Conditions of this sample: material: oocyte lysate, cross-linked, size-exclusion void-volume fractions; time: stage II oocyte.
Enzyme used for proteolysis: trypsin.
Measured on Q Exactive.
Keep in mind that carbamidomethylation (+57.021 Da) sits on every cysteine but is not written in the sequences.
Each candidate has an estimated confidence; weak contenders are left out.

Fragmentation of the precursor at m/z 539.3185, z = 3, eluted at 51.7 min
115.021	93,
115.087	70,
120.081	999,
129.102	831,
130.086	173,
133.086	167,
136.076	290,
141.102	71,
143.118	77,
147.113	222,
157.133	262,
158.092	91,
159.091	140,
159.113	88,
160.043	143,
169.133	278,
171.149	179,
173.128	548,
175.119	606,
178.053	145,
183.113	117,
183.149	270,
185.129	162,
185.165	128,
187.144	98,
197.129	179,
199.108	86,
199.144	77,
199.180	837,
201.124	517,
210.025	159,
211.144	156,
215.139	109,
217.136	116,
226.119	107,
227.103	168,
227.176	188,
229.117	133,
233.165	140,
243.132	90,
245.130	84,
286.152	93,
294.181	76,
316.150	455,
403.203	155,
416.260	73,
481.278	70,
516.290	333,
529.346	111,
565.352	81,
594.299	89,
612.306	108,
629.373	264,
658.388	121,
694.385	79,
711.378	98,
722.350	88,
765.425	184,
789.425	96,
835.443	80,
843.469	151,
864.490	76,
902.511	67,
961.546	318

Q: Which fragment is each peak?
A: {"175.12": "y1 +R", "565.35": "y4 +VYK", "694.39": "y5 +E", "765.43": "y6 +A", "864.49": "y7 +V", "961.55": "y8 +P", "481.28": "y8 2+", "227.18": "b2 +II", "158.09": "y1-NH3", "199.18": "a2", "316.15": "internal SLD", "136.08": "imm. Y"}

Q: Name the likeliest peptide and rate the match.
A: IISLDLPVAEVYKR
Match confidence: firm, 99%
Other contenders: -

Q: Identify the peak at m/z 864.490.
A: m/z 864.490 = y7; the last 7 residues (VAEVYKR), charge 1+.

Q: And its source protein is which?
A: UBR-type domain-containing protein (XELAEV_18037980mg, A0A974HB40), residues 4456 to 4469 (other genes whose proteins hold it: 1).

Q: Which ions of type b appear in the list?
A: b2.